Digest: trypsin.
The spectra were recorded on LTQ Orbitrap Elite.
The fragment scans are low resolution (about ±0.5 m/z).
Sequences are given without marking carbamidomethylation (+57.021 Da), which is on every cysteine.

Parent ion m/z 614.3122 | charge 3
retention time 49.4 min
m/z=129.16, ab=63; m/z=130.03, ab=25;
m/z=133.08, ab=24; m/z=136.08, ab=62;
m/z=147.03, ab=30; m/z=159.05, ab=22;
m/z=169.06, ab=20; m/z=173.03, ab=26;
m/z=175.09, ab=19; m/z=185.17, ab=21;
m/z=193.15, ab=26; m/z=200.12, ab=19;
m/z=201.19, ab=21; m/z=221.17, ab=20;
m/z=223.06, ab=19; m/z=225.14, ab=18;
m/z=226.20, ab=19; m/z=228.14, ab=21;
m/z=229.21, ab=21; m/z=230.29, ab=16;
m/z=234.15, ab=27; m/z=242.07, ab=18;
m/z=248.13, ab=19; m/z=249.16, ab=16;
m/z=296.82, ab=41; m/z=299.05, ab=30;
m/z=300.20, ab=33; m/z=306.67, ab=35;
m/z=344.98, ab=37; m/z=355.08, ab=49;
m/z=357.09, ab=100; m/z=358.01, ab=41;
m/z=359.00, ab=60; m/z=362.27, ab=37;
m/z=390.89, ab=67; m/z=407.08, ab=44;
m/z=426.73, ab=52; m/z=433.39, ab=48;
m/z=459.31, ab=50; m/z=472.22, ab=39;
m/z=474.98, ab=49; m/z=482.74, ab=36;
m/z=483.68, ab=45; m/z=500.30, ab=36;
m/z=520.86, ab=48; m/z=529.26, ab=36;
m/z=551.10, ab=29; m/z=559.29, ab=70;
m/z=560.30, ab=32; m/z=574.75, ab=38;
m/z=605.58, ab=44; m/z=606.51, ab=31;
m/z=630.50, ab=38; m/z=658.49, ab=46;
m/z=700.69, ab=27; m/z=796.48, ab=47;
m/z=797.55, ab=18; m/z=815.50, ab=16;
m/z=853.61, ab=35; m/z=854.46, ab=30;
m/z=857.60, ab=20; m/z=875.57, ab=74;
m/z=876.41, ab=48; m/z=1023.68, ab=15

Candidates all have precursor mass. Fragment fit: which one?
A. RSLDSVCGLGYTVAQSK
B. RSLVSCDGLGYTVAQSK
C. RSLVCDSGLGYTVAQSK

Candidate A. The b and y ions that match come to 14 for A, 11 for B and 11 for C.

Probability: 0.99
Ions assigned: {"147.03": "y1", "234.15": "y2", "362.27": "y3", "433.39": "y4", "796.48": "y7", "853.61": "y8", "483.68": "y9++", "1023.68": "y10", "357.09": "b3", "472.22": "b4", "559.29": "b5", "658.49": "b6", "875.57": "b8", "226.20": "b2-H2O", "129.16": "a1 or y1-H2O", "136.08": "immonium Y", "560.30": "b5 isotope", "797.55": "y7 isotope", "876.41": "b8 isotope"}